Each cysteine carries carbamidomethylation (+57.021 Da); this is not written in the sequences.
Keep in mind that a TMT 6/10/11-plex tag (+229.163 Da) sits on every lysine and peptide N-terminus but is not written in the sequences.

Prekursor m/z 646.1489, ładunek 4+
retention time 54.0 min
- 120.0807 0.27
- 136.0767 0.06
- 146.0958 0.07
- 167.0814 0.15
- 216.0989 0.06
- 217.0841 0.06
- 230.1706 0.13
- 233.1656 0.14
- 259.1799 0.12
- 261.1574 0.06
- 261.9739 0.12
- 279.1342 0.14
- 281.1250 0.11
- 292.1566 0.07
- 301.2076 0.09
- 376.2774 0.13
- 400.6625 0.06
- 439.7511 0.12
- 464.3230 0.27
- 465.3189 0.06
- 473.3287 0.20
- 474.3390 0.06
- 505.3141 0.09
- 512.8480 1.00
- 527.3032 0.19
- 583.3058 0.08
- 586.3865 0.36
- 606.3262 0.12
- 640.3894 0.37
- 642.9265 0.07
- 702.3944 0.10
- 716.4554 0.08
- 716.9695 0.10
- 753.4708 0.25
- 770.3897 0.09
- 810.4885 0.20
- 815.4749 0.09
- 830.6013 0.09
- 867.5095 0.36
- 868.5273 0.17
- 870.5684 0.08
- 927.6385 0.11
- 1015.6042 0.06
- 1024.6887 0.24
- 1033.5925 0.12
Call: APELLGGPSVFLFPPKPK (confidence 0.99)
Modifications: only the fixed ones; Chemical formula: C117[13C]12H204N23[15N]3O28; Theoretical neutral mass: 2580.5652 Da; Precursor error: +0.5 ppm; Bonds covered: 14 of 17; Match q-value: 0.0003; Measured neutral mass: 2580.566 Da
Ions assigned:
- 120.0807 0.27 imm. F
- 136.0767 0.06 ?
- 146.0958 0.07 ?
- 167.0814 0.15 ?
- 216.0989 0.06 ?
- 217.0841 0.06 ?
- 230.1706 0.13 cleaved tag
- 233.1656 0.14 internal FL-CO
- 259.1799 0.12 ?
- 261.1574 0.06 internal FL
- 261.9739 0.12 ?
- 279.1342 0.14 ?
- 281.1250 0.11 ?
- 292.1566 0.07 ?
- 301.2076 0.09 b1
- 376.2774 0.13 y1
- 400.6625 0.06 ?
- 439.7511 0.12 ?
- 464.3230 0.27 y4^2
- 465.3189 0.06 ?
- 473.3287 0.20 y2
- 474.3390 0.06 ?
- 505.3141 0.09 ?
- 512.8480 1.00 y5^2
- 527.3032 0.19 b3
- 583.3058 0.08 ?
- 586.3865 0.36 y6^2
- 606.3262 0.12 ?
- 640.3894 0.37 b4
- 642.9265 0.07 y7^2
- 702.3944 0.10 ?
- 716.4554 0.08 y8^2
- 716.9695 0.10 ?
- 753.4708 0.25 b5
- 770.3897 0.09 ?
- 810.4885 0.20 b6
- 815.4749 0.09 ?
- 830.6013 0.09 y3
- 867.5095 0.36 b7
- 868.5273 0.17 ?
- 870.5684 0.08 ?
- 927.6385 0.11 y4
- 1015.6042 0.06 ?
- 1024.6887 0.24 y5
- 1033.5925 0.12 b9-H2O

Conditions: Species of origin: Homo sapiens. Experimental condition: material: vitreous humor. The digestion used trypsin. Spectra from Orbitrap Exploris 480, fragmentation method HCD.